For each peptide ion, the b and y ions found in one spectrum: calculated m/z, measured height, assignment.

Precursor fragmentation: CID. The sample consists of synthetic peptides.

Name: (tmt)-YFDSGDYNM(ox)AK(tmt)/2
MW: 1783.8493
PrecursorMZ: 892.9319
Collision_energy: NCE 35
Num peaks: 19
376.2757 10 y1
393.2336 9 b1
447.3128 2 y2
540.3019 8 b2
565.7711 1 y8^2+
594.3483 2 y3
655.3289 100 b3
708.3912 2 y4
742.3609 6 b4
799.3824 1 b5
871.4545 29 y5
914.4093 51 b6
1043.5029 2 y7
1077.4727 5 b7
1130.5349 47 y8
1191.5156 6 b8
1245.5619 6 y9
1392.6302 3 y10
1409.5881 4 b10

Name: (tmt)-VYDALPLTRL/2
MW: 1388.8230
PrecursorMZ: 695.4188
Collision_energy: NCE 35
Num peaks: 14
329.2386 13 b1
492.3019 5 b2
599.3875 19 y5
607.3289 97 b3
629.8715 32 b9^2+
678.3660 14 b4
712.4716 5 y6
783.5087 100 y7
791.4501 40 b5
888.5028 1 b6
898.5356 10 y8
1001.5869 8 b7
1061.5990 33 y9
1102.6345 3 b8

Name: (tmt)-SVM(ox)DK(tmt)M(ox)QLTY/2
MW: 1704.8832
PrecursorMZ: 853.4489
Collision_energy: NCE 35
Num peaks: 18
317.2022 8 b1
396.2129 5 y3
416.2707 7 b2
518.2991 8 b5^2+
563.3060 2 b3
591.8168 19 b6^2+
655.8461 27 b7^2+
671.3069 7 y5
678.3330 94 b4
695.3514 2 y9^2+
712.3881 81 b8^2+
762.9119 98 b9^2+
1028.5648 100 y6
1035.5909 7 b5
1143.5917 11 y7
1182.6263 6 b6
1290.6271 8 y8
1389.6956 6 y9

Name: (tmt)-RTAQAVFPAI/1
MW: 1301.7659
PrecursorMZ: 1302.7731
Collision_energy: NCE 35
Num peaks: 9
386.2713 10 b1
487.3190 3 b2
558.3561 24 b3
686.4147 28 b4
757.4518 24 b5
856.5202 45 b6
1003.5886 93 b7
1100.6414 14 b8
1171.6785 100 b9

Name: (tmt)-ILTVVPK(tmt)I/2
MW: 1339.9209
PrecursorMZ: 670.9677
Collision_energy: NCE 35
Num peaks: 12
343.2543 27 b1
456.3383 25 b2
489.3598 3 y2
557.3860 37 b3
586.4125 100 y3
605.4204 31 b7^2+
656.4544 31 b4
685.4810 34 y4
755.5228 54 b5
784.5494 15 y5
885.5970 29 y6
998.6812 37 y7

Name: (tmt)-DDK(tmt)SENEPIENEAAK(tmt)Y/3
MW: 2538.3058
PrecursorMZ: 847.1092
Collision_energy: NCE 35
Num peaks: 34
345.1971 7 b1
409.2446 3 b3^2+
452.7607 3 b4^2+
460.2241 21 b2
517.2819 16 b5^2+
539.3391 18 y2
574.3034 31 b6^2+
610.3762 28 y3
632.3428 7 y9^2+
638.8247 100 b7^2+
681.4133 39 y4
687.3511 46 b8^2+
743.8931 35 b9^2+
808.4144 56 b10^2+
810.4559 16 y5
817.4820 5 b3
818.4068 1 y12^2+
865.4359 23 b11^2+
904.5140 1 b4
924.4988 33 y6
929.9572 32 b12^2+
965.4757 29 b13^2+
1000.9943 20 b14^2+
1033.5566 4 b5
1040.5518 39 y14^2+
1053.5414 28 y7
1098.0652 20 y15^2+
1147.5995 7 b6
1166.6255 5 y8
1263.6782 39 y9
1276.6421 22 b7
1392.7208 2 y10
1486.7789 2 b9
1506.7638 4 y11

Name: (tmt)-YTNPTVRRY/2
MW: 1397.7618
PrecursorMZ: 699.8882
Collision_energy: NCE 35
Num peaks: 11
338.1823 3 y2
393.2336 3 b1
494.2834 2 y3
531.3007 6 b7^2+
608.3242 11 b3
609.3513 100 b8^2+
791.4523 3 y6
806.4246 2 b5
905.4952 5 y7
1006.5428 2 y8
1061.5941 7 b7

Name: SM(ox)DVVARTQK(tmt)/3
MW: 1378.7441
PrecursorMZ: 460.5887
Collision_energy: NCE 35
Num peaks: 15
235.0747 6 b2
350.1017 5 b3
376.2757 3 y1
381.2452 5 y4^2+
388.1920 2 b7^2+
416.7637 21 y5^2+
438.7158 4 b8^2+
449.1701 11 b4
466.2979 33 y6^2+
502.7451 1 b9^2+
504.3343 1 y2
515.8322 13 y7^2+
548.2385 2 b5
573.3456 100 y8^2+
605.3820 2 y3

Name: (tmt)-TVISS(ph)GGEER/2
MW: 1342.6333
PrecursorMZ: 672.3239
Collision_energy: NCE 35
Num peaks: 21
304.1616 81 y2
331.2179 19 b1
357.6263 8 y6^2+
401.1424 5 y7^2+
430.2863 25 b2
433.2041 15 y3
457.6844 5 y8^2+
490.2256 9 y4
507.2186 2 y9^2+
543.3704 37 b3
547.2471 100 y5
630.4024 59 b4
714.2454 5 y6
797.4008 8 b5
801.2775 13 y7
854.4222 2 b6
911.4437 7 b7
914.3615 11 y8
1013.4299 8 y9
1040.4863 33 b8
1169.5288 22 b9